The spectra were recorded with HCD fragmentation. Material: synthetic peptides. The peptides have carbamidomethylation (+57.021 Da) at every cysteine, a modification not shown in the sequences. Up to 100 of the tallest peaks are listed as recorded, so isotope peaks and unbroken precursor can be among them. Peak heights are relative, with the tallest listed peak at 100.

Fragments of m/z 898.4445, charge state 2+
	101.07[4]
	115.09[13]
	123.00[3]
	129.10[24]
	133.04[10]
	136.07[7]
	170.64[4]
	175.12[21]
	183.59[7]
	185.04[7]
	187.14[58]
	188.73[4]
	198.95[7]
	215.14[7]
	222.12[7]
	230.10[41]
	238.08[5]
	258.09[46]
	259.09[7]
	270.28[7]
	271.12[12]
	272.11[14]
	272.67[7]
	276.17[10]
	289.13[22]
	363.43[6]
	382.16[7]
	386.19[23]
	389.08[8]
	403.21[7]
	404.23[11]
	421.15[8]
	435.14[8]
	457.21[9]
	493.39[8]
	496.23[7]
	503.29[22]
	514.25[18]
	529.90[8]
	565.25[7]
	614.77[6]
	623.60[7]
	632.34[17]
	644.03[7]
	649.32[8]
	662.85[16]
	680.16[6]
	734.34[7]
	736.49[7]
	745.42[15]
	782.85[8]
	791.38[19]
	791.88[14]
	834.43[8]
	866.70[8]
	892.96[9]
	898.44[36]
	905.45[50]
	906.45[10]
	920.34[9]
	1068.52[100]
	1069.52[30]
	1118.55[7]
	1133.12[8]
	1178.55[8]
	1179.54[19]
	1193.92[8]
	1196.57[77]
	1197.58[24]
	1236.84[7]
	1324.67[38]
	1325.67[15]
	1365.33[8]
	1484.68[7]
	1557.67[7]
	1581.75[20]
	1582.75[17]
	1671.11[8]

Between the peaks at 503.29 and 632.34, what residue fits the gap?
The observed gap, 129.05, agrees with the residue mass of glutamate (E), 129.04.

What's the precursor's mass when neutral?
Using (m/z − 1.00728) × 2, the mass is 1794.874 Da.

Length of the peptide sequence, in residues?
It has 14 residues.

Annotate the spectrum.
101.07,imm Q
133.04,imm C(cam)
136.07,imm Y
175.12,y1
187.14,a2
215.14,b2
230.10,int(PC-CO)
258.09,int(PC)
259.09,int(PC) iso1
276.17,y2
289.13,int(CK)
386.19,int(PCK)
404.23,y3
503.29,y4
514.25,int(PCKQ)
632.34,y5
662.85,y10^2+
734.34,y11-NH3^2+
745.42,y6
782.85,y12-NH3^2+
791.38,y12^2+
791.88,y12^2+ iso1
898.44,prec^2+
905.45,y7
906.45,y7 iso1
1068.52,y8
1069.52,y8 iso1
1178.55,y9-H2O
1179.54,y9-NH3
1196.57,y9
1197.58,y9 iso1
1324.67,y10
1325.67,y10 iso1
1484.68,y11
1581.75,y12
1582.75,y12 iso1

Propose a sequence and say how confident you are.
TIPCKQYCLEVQTR, probability 99%

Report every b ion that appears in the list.
b2.

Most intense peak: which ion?
The ion y8 accounts for m/z 1068.52: the last 8 residues (YCLEVQTR), charge 1+.